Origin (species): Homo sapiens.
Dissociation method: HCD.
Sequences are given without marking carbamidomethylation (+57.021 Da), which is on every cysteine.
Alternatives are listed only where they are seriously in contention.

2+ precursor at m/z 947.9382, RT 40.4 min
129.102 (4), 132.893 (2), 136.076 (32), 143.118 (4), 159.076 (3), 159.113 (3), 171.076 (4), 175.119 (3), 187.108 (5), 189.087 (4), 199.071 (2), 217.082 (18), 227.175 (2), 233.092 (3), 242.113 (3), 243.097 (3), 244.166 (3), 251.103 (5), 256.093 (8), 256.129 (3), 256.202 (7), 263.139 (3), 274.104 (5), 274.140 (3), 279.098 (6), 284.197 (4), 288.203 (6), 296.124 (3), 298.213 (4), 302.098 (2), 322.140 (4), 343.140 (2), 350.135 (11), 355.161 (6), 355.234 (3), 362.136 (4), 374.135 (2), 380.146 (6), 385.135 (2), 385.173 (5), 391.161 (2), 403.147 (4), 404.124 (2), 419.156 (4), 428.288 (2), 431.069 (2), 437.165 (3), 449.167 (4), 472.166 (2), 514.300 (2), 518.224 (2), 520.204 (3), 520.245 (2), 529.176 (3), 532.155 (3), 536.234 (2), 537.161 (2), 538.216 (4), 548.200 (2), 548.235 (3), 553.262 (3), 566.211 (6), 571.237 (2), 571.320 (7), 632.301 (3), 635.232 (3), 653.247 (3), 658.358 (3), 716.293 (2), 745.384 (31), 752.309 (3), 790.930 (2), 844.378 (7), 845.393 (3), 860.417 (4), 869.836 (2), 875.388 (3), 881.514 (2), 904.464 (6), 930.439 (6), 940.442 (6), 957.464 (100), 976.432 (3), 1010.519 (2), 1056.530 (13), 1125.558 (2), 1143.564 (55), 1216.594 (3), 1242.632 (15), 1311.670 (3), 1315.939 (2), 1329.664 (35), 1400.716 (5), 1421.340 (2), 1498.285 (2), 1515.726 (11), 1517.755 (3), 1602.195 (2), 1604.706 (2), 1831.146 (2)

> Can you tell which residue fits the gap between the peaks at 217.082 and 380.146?
Subtraction gives 163.064, which matches the residue mass of tyrosine (Y) (163.063).

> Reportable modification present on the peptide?
Yes, namely deamidation on N4.

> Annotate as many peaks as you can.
{"imm(Y)": 136.08, "internal AS": 159.08, "internal SV-CO": 159.11, "internal SV": 187.11, "a2": 189.09, "b2-H2O": 199.07, "b2": 217.08, "internal SGP": 242.11, "internal DY-CO": 251.10, "internal N(deam)AS-H2O": 256.09, "internal SVS-H2O": 256.13, "internal N(deam)AS": 274.10, "internal SVS": 274.14, "internal DY": 279.10, "y2": 288.20, "internal YN(deam)A": 350.14, "b3-H2O": 362.14, "b3": 380.15, "internal YN(deam)AS": 437.17, "y4": 514.30, "a5": 538.22, "b5-H2O": 548.20, "b5": 566.21, "y5": 571.32, "b6-H2O": 635.23, "b6": 653.25, "y6": 658.36, "y7": 745.38, "b7": 752.31, "y8": 860.42, "y9-NH3": 940.44, "y9": 957.46, "y10": 1056.53, "y11-H2O": 1125.56, "y11": 1143.56, "y12": 1242.63, "y13": 1329.66, "y15": 1515.73}

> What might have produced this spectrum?
TDYN(deam)ASVSVPDSSGPERI
Assignment confidence: confident

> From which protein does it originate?
Heterogeneous nuclear ribonucleoprotein K (HNRNPK, P61978), residues 70 to 87.

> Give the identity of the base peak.
The peak at m/z 957.464 is y9: the last 9 residues (PDSSGPERI), charge 1+.

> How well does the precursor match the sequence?
Compared with the calculated m/z (947.9369), the error amounts to +1.4 ppm.